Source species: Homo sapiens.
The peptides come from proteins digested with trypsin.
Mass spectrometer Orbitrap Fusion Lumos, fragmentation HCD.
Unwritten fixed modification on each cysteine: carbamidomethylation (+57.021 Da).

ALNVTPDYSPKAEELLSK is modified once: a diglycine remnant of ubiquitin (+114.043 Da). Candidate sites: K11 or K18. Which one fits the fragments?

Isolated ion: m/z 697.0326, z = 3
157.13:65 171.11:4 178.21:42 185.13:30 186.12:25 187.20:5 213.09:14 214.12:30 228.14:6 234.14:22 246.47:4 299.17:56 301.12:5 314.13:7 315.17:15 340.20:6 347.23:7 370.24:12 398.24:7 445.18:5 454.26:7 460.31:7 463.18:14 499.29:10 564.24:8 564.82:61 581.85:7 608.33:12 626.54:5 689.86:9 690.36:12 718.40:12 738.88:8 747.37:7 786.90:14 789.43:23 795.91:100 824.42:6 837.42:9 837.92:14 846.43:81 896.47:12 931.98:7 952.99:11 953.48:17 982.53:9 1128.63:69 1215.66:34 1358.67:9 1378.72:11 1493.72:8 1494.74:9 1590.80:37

The modified site is K11, giving ALNVTPDYSPK(gg)AEELLSK. There is a fit between y_2 at 234.14, y_6 at 718.40 and y_7 at 789.43 and K11, and none between y_2 at 234.14, y_6 at 718.40 and y_7 at 789.43 and K18.

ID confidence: very strong
Labelled peaks:
m/z 157.13: a_2
m/z 185.13: b_2
m/z 186.12: NV-CO internal
m/z 213.09: PD internal
m/z 214.12: NV internal
m/z 228.14: LN internal
m/z 234.14: y_2
m/z 299.17: b_3
m/z 314.13: TPD internal
m/z 315.17: NVT internal
m/z 340.20: PK(gg) internal
m/z 347.23: y_3
m/z 370.24: a_4
m/z 398.24: b_4
m/z 460.31: y_4
m/z 463.18: PDYS internal
m/z 499.29: b_5
m/z 564.82: y_9^2
m/z 608.33: y_10^2
m/z 689.86: y_11^2
m/z 690.36: y_11^2 M+1
m/z 718.40: y_6
m/z 738.88: y_12-NH3^2
m/z 747.37: y_12^2
m/z 786.90: y_13-H2O^2
m/z 789.43: y_7
m/z 795.91: y_13^2
m/z 837.42: y_14-H2O^2
m/z 837.92: y_14-NH3^2
m/z 846.43: y_14^2
m/z 952.99: y_16^2
m/z 1128.63: y_9
m/z 1215.66: y_10
m/z 1378.72: y_11
m/z 1590.80: y_13